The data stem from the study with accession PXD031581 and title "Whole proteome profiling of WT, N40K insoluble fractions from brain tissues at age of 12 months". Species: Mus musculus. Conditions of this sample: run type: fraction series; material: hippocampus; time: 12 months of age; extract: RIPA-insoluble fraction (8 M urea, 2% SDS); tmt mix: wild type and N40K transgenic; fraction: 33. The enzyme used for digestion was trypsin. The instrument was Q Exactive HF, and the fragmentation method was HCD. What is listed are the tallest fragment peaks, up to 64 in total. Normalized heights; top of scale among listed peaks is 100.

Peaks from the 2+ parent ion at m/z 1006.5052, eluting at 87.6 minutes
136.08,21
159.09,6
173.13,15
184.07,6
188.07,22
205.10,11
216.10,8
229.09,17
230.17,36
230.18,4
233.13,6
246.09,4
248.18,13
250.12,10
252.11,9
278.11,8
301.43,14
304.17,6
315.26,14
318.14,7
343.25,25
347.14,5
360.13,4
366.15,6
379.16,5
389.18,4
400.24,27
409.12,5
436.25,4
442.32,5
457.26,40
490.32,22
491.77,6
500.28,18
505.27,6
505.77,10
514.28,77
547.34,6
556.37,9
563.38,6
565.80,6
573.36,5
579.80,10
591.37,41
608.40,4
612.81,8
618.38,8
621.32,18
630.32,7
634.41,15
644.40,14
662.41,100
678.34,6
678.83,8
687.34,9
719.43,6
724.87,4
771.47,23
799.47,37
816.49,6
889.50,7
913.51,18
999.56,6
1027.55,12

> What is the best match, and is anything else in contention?
#1 [TMT6plex]-LFTAHNNMTNYATVW [99%]

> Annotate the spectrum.
- 136.08: immonium Y
- 159.09: immonium W
- 205.10: y1
- 216.10: internal TN
- 229.09: internal NN
- 230.17: intact tag
- 246.09: internal NM
- 250.12: internal NY-CO
- 252.11: internal HN
- 278.11: internal NY
- 304.17: y2
- 315.26: a1
- 343.25: b1
- 347.14: internal NMT
- 360.13: internal NNM
- 366.15: internal HNN
- 379.16: internal TNY
- 490.32: b2
- 505.27: b7-H2O++
- 505.77: b7-NH3++
- 514.28: b7++
- 563.38: a3
- 573.36: b3-H2O
- 579.80: b8++
- 591.37: b3
- 621.32: b9-H2O++
- 630.32: b9++
- 634.41: a4
- 644.40: b4-H2O
- 662.41: b4
- 678.34: b10-H2O++
- 678.83: b10-NH3++
- 687.34: b10++
- 771.47: a5
- 799.47: b5
- 913.51: b6
- 999.56: a7
- 1027.55: b7

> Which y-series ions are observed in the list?
y1 and y2.

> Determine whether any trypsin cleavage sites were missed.
The peptide contains none.